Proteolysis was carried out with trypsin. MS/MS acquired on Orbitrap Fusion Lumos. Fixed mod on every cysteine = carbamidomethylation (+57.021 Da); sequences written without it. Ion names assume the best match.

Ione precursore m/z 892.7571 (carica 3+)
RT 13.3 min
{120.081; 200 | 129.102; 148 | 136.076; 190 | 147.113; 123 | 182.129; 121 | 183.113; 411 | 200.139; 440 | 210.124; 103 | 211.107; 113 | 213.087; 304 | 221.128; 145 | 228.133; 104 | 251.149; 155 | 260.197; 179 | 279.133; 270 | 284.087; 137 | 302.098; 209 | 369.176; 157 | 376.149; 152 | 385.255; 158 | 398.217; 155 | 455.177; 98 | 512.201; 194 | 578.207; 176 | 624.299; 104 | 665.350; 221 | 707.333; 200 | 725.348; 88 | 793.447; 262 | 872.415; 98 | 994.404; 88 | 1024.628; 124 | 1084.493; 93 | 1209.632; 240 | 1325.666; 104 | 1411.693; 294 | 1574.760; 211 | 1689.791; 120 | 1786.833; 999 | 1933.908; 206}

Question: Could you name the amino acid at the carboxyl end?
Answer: K, that is, lysine.

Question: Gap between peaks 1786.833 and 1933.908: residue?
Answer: The observed gap, 147.075, agrees with the residue mass of phenylalanine (F), 147.068.

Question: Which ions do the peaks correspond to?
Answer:
147.113: y1 +K
260.197: y2 +L
665.350: y5 +FEE
793.447: y6 +K
1209.632: y10
1411.693: y12 +SD
1574.760: y13 +Y
1689.791: y14 +D
1786.833: y15 +P
1933.908: y16 +F
228.133: b2 +QV
129.102: y1-H2O
210.124: b2-H2O
211.107: b2-NH3
455.177: b4-NH3
512.201: b5-NH3
624.299: b6-H2O
725.348: b7-H2O
872.415: b8-H2O
1084.493: b10-H2O
200.139: a2
213.087: internal PD
284.087: internal EDG-H2O
302.098: internal EDG
376.149: internal PDY
578.207: internal PDYSD
120.081: immonium F
136.076: immonium Y

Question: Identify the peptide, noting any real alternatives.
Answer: QVEDGLTFPDYSDSTEVKFEELK (0.99)

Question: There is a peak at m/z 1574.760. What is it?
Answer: mz=1574.760; ion=y13; description=the last 13 residues (YSDSTEVKFEELK), charge 1+

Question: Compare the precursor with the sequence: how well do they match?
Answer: Calculated m/z 892.7570 implies an error of +0.2 ppm.

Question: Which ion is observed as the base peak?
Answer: m/z 1786.833 is y15: the last 15 residues (PDYSDSTEVKFEELK), charge 1+.